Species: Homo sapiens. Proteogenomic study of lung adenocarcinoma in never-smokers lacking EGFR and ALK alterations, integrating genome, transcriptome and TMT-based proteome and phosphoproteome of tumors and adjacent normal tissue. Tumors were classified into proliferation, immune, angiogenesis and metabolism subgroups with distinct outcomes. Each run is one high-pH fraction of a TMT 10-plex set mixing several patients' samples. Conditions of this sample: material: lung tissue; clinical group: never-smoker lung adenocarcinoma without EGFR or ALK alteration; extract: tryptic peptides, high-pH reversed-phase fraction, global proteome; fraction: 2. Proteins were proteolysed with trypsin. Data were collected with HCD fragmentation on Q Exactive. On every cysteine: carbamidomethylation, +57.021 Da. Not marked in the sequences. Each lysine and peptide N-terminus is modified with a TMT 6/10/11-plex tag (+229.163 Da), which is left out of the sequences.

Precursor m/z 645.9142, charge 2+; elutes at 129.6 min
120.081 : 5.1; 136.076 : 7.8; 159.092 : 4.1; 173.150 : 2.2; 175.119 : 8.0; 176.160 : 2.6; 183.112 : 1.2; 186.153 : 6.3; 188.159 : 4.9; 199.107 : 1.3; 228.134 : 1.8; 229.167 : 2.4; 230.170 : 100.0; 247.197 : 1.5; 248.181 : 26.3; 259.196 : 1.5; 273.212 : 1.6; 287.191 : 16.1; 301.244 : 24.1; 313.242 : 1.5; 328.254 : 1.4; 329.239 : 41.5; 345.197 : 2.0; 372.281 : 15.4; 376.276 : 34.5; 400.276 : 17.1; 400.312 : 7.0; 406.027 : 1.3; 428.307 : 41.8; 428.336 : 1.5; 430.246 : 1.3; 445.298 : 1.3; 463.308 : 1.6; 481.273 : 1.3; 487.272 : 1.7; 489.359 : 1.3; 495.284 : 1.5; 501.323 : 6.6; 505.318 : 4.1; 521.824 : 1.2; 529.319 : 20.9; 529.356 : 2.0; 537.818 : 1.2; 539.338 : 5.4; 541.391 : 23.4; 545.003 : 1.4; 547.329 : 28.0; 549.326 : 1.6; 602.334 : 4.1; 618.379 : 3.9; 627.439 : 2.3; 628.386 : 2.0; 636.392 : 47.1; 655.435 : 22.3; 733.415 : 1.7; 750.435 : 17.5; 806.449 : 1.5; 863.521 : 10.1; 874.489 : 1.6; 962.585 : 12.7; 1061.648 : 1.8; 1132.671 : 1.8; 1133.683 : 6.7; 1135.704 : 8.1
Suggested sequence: VVINPYK
How sure: 0.99
Share of listed intensity explained: 64% | Bonds covered: 6 of 6 | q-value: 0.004 | Observed mass: 1289.814 Da | Order not shown by the fragments: none
Marked peaks: 230.17 whole tag, 636.39 y3, 428.31 b2, 329.24 b1, 376.28 y1, 301.24 a1, 541.39 b3, 655.44 b4, 750.44 y4, 962.59 y6, 863.52 y5, 136.08 Imm-Y, 400.31 a2, 539.34 y2, 618.38 y3-H2O, 627.44 a4, 228.13 int IN, 733.42 y4-NH3